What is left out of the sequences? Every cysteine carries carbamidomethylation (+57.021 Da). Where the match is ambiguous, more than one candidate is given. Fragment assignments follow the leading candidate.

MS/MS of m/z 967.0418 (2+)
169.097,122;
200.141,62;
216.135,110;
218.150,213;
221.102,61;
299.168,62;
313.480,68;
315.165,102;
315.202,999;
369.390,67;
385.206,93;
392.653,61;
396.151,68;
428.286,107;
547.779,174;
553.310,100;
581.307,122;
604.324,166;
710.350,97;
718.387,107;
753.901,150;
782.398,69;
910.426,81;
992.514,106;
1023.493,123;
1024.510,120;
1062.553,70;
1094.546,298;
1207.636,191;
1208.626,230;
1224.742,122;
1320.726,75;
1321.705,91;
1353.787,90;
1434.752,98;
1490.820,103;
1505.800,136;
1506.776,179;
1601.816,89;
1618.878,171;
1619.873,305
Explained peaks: 169.097 -> internal PA, 200.141 -> y2-H2O, 216.135 -> b2, 218.150 -> y2, 315.202 -> b3, 385.206 -> internal AELA, 396.151 -> internal EHE, 428.286 -> y4, 547.779 -> b10²⁺, 553.310 -> a5, 581.307 -> b5, 604.324 -> b11²⁺, 710.350 -> b6, 910.426 -> b8, 1023.493 -> b9, 1094.546 -> b10, 1207.636 -> b11, 1320.726 -> b12, 1434.752 -> b13, 1505.800 -> b14, 1618.878 -> b15, 1619.873 -> b15+i
Ranked matches:
- SKVEHEAELALLNALPAK	confident
PTMs: none; Elemental formula: C86H145N23O27; Backbone bonds with an ion: 13 of 17; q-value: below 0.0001; Protein match: Nuclear GTP-binding protein NUG1 (NUG1, P40010); Location: 350-367; Organism: Saccharomyces cerevisiae; Measured neutral mass: 1932.069 Da; Order taken from the database: S1-K2, E4-H5, A7-E8, A17-K18

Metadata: The sample comes from Saccharomyces cerevisiae. The sample was digested using trypsin.